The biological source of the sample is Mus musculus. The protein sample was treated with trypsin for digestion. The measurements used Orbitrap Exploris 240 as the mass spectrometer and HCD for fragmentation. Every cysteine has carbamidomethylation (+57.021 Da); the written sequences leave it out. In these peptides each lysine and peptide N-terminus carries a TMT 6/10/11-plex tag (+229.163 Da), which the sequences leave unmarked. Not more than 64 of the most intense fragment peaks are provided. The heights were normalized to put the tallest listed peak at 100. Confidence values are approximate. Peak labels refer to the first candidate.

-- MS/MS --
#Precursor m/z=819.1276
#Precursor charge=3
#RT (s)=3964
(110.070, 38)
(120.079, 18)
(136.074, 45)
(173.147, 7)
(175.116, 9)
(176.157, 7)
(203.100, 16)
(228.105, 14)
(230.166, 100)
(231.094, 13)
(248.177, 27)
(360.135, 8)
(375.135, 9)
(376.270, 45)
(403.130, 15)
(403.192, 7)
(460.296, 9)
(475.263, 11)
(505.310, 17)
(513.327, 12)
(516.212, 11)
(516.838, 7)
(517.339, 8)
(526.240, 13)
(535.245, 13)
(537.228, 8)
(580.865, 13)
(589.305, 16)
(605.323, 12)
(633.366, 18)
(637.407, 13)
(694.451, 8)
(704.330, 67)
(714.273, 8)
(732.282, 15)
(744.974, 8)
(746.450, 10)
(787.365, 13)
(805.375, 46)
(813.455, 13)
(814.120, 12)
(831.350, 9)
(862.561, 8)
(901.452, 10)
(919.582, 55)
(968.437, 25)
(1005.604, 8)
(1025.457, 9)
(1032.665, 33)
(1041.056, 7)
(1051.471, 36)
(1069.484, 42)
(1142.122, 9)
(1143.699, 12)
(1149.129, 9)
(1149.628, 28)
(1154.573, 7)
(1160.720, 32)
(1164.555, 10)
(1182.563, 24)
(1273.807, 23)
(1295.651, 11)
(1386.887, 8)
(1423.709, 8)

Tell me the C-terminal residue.
K, lysine.

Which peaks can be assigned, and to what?
y1+ +K 376.270 | y2+ +E 505.310 | y3+ +K 862.561 | y4+ +G 919.582 | y4++ 460.296 | y5+ +L 1032.665 | y5++ 516.838 | y6+ +Q 1160.720 | y6++ 580.865 | y7+ +I 1273.807 | y7++ 637.407 | y8+ +I 1386.887 | b3+ +SGT 475.263 | b4+ +N 589.305 | b5+ +D 704.330 | b6+ +T 805.375 | b7+ +Y 968.437 | b8+ +T 1069.484 | b9+ +I 1182.563 | b10+ +I 1295.651 | b11+ +Q 1423.709 | y6-NH3+ 1143.699 | b6-H2O+ 787.365 | b8-H2O+ 1051.471 | b9-H2O+ 1164.555 | a9+ 1154.573 | prec-NH3+++ 813.455 | immonium Y 136.074 | cleaved tag 230.166 | y5++ isotope 517.339

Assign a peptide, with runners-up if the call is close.
SGTNDTYTIIQLGKEK (confident, 99%)

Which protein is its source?
Rab11 family-interacting protein 2 (Rab11fip2, G3XA57), residues 31 to 46.

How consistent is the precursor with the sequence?
Compared with the calculated m/z (819.1386), the error amounts to -13.4 ppm.

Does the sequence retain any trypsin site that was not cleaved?
After K14; 1 in total.

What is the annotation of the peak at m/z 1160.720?
The ion y6+ accounts for m/z 1160.720: the last 6 residues (QLGKEK), charge 1+.